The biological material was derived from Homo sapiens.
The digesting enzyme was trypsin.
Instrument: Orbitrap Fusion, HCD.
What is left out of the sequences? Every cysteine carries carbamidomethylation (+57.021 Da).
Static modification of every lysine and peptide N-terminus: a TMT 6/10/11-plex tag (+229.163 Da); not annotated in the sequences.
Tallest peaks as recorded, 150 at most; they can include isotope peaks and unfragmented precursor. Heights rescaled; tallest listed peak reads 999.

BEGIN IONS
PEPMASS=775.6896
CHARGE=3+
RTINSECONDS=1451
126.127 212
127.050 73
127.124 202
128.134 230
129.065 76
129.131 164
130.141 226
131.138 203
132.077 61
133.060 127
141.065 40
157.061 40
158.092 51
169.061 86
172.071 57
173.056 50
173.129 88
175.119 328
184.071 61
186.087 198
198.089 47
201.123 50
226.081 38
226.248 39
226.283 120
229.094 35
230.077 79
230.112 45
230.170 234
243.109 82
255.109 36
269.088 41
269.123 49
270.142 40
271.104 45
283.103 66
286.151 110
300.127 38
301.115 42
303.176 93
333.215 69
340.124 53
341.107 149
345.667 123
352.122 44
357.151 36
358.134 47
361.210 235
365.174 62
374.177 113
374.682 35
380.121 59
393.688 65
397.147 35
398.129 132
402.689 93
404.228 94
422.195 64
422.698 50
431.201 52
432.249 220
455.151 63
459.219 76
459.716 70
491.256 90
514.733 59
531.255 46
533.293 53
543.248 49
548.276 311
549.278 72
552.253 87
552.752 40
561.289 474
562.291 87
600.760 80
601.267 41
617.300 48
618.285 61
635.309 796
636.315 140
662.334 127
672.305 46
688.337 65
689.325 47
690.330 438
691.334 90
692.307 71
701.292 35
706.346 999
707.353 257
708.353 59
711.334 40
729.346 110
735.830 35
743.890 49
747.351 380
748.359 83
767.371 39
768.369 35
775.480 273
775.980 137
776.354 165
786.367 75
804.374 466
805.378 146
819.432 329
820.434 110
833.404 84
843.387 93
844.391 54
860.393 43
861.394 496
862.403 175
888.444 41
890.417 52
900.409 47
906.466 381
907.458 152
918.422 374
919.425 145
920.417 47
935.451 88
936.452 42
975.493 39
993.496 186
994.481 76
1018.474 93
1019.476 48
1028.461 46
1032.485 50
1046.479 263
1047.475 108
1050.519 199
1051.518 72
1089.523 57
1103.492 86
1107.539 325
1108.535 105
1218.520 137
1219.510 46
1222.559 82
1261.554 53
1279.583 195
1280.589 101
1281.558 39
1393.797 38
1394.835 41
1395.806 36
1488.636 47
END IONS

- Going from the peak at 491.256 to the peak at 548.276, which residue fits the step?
  Gap of 57.020 observed, consistent with residue mass 57.021 for glycine (G).

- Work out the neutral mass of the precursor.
  Computed: 2324.047 Da. Method: (m/z − 1.00728) × 3.

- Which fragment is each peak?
  175.119 y1 +R, 303.176 y2 +Q, 404.228 y3 +T, 491.256 y4 +S, 548.276 y5 +G, 635.309 y6 +S, 706.346 y7 +A, 819.432 y8 +L, 906.466 y9 +S, 993.496 y10 +S, 1050.519 y11 +G, 1107.539 y12 +G, 1222.559 y13 +D, 1279.583 y14 +G, 361.210 b1 +M, 432.249 b2 +A, 561.289 b3 +E, 690.330 b4 +E, 747.351 b5 +G, 804.374 b6 +G, 861.394 b7 +G, 918.422 b8 +G, 1046.479 b9 +Q, 1103.492 b10 +G, 1218.520 b11 +D, 158.092 y1-17, 286.151 y2-17, 531.255 y5-17, 617.300 y6-18, 618.285 y6-17, 688.337 y7-18, 689.325 y7-17, 888.444 y9-18, 975.493 y10-18, 1089.523 y12-18, 729.346 b5-18, 786.367 b6-18, 843.387 b7-18, 900.409 b8-18, 1028.461 b9-18, 1488.636 b15-18, 333.215 a1, 533.293 a3, 662.334 a4, 833.404 a7, 890.417 a8, 1018.474 a9, 172.071 int GGG, 173.056 int GD, 173.129 int SL-28, 186.087 int GQ, 201.123 int SL, 229.094 int GGGG, 230.077 int GDG, 230.112 int TQ, 243.109 int GGQ, 300.127 int GGGQ, 301.115 int QGD, 358.134 int GQGD, 230.170 tag ion, 126.127 reporter, 127.124 reporter, 128.134 reporter, 129.131 reporter, 130.141 reporter, 131.138 reporter, 549.278 y5 iso1, 562.291 b3 iso1, 636.315 y6 iso1, 691.334 b4 iso1, 707.353 y7 iso1, 708.353 y7 iso2, 748.359 b5 iso1, 805.378 b6 iso1, 820.434 y8 iso1, 844.391 b7-18 iso1, 862.403 b7 iso1, 919.425 b8 iso1, 1019.476 a9 iso1, 1047.475 b9 iso1, 1051.518 y11 iso1, 1108.535 y12 iso1, 1280.589 y14 iso1

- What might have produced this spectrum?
  MAEEGGGGQGDGGSSLASGSTQR
Chance of being right: 99%

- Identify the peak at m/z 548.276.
  m/z 548.276 is identified as y5, representing the last 5 residues (GSTQR), charge 1+.

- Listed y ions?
  y1, y2, y3, y4, y5, y6, y7, y8, y9, y10, y11, y12, y13 and y14.